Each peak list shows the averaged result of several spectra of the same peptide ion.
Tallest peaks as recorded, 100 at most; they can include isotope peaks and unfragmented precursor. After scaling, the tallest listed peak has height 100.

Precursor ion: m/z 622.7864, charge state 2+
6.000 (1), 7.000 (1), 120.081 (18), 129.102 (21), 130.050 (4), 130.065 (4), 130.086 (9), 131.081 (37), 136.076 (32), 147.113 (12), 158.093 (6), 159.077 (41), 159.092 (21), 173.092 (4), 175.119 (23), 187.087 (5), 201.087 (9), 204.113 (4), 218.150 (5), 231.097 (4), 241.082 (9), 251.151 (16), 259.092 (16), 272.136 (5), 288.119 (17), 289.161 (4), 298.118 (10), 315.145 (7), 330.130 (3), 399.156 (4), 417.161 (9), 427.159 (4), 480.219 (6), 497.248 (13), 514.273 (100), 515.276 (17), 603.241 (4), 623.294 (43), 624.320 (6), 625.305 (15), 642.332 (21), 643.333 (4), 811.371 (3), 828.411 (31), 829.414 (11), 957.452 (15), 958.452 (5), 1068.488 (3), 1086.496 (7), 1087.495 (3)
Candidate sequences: {"SAEEWQPQNR": "almost certain, 99%"}
Modifications: none; Explained intensity: 70%; From protein: Uncharacterized sulfatase YdeN (ydeN, P77318); Location: 211-220; Protein's organism: Escherichia coli; Order taken from the database: S1-A2, P7-Q8
Peaks accounted for: 514.273 -> y4; 159.077 -> b2; 131.081 -> a2; 828.411 -> y6; 175.119 -> y1; 642.332 -> y5; 159.092 -> immonium W; 515.276 -> y4 iso1; 288.119 -> b3; 259.092 -> int(EE); 625.305 -> y5-NH3; 957.452 -> y7; 497.248 -> y4-NH3; 829.414 -> y6 iso1; 417.161 -> b4; 241.082 -> int(EE-H2O); 201.087 -> int(AE); 1086.496 -> y8; 315.145 -> int(WQ); 158.093 -> y1-NH3; 958.452 -> y7 iso1; 272.136 -> y2-NH3; 289.161 -> y2; 603.241 -> b5; 399.156 -> b4-H2O; 643.333 -> y5 iso1; 231.097 -> int(EE-CO); 173.092 -> int(AE-CO); 1087.495 -> y8 iso1; 330.130 -> int(AEE); 1068.488 -> y8-H2O

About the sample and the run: The material is from Escherichia coli. These are HCD spectra.